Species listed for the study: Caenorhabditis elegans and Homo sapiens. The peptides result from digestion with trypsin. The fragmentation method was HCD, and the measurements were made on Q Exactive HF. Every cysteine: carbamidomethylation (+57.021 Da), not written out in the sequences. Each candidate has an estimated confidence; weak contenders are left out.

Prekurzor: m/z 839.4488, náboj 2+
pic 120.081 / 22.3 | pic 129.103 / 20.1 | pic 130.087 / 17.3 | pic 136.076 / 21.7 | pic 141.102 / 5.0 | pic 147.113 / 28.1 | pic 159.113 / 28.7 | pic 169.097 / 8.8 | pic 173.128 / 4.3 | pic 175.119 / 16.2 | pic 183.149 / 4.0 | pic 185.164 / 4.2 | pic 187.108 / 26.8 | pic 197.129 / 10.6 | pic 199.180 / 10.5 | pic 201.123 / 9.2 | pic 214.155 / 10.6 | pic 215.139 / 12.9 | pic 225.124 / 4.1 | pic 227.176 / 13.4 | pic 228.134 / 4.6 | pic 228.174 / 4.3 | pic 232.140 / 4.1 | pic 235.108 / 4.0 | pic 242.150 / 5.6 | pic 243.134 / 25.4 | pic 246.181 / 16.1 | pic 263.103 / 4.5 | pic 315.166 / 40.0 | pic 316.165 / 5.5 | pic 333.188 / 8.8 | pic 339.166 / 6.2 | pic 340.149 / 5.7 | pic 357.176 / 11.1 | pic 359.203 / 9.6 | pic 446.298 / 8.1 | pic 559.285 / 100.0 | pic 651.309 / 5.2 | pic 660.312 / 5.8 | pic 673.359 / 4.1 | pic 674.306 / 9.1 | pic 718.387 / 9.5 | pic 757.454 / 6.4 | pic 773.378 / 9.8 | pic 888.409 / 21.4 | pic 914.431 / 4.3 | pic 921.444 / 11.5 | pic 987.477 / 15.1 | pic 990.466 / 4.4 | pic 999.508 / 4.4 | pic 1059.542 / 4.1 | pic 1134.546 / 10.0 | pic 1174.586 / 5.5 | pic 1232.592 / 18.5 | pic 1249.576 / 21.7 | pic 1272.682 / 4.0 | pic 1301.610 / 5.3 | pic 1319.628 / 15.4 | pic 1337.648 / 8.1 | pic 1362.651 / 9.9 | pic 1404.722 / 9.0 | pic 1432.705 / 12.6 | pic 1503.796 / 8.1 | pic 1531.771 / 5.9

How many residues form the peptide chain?
Number of residues: 14.

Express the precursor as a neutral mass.
Applying (m/z − 1.00728) × 2 yields 1676.883 Da.

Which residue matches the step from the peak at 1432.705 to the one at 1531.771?
The gap equals 99.066 and corresponds to valine (V), which has a residue mass of 99.068.

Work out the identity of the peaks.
[(147.113, "y1 +K"), (246.181, "y2 +V"), (446.298, "y4 +SL"), (757.454, "y7 +PVD"), (1272.682, "y11"), (718.387, "y12++ +Y"), (243.134, "b2 +IE"), (921.444, "b7"), (559.285, "b9++ +PV"), (1232.592, "b10 +D"), (1319.628, "b11 +S"), (660.312, "b11++"), (1432.705, "b12 +L"), (1531.771, "b13 +V"), (129.103, "y1-H2O"), (130.087, "y1-NH3"), (225.124, "b2-H2O"), (1301.610, "b11-H2O"), (651.309, "b11-H2O++"), (215.139, "a2"), (1404.722, "a12"), (173.128, "internal SL-CO"), (197.129, "internal PV"), (201.123, "internal SL"), (120.081, "imm F"), (136.076, "imm Y")]

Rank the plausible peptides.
{"IEYPFRDPVDSLVK": 0.99}

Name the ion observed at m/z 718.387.
The peak at m/z 718.387 is the ion y12++, which here means the last 12 residues (YPFRDPVDSLVK), charge 2+.

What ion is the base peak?
At m/z 559.285: b9++, corresponding to the first 9 residues (IEYPFRDPV), charge 2+.

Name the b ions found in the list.
b2, b7, b9, b10, b11, b12 and b13.

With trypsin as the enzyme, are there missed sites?
1, C-terminal to R6.